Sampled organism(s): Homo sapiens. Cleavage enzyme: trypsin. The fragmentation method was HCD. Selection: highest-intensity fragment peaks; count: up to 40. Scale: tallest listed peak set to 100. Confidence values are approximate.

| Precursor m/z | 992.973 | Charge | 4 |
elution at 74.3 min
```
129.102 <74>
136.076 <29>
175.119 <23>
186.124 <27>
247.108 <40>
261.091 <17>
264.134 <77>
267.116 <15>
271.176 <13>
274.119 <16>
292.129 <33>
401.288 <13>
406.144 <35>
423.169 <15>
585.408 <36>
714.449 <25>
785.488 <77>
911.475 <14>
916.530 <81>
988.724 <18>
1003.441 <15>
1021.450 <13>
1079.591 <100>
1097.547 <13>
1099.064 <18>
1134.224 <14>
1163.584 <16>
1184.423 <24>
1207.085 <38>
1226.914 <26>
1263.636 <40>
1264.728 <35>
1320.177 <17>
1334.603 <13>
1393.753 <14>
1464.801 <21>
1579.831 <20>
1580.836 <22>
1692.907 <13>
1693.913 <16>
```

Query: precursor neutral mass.
Evaluating 4 × (m/z − 1.00728) gives 3967.863 Da.

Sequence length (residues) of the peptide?
Its length is 33 residues.

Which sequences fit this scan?
* QYMEEENYDKIISEC[Carbamidomethyl]SKEIDAEGKYMAEALLLR | confident

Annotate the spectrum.
  136.08 Y immonium
  175.12 y1
  186.12 internal GK
  261.09 internal ME
  264.13 a2
  271.18 y2-NH3
  274.12 b2-H2O
  292.13 b2
  401.29 y3
  406.14 b3-NH3
  423.17 b3
  585.41 y5
  714.45 y6
  785.49 y7
  911.48 y16++
  916.53 y8
  988.72 precursor-NH3++++
  1079.59 y9
  1099.06 y19++
  1163.58 y20++
  1184.42 b9-H2O
  1207.09 y21++
  1263.64 y22++
  1264.73 y11
  1320.18 y23++
  1393.75 y12
  1464.80 y13
  1579.83 y14
  1580.84 y14 iso1
  1692.91 y15
  1693.91 y15 iso1

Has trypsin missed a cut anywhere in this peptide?
Yes, 3: after K10, K17 and K24.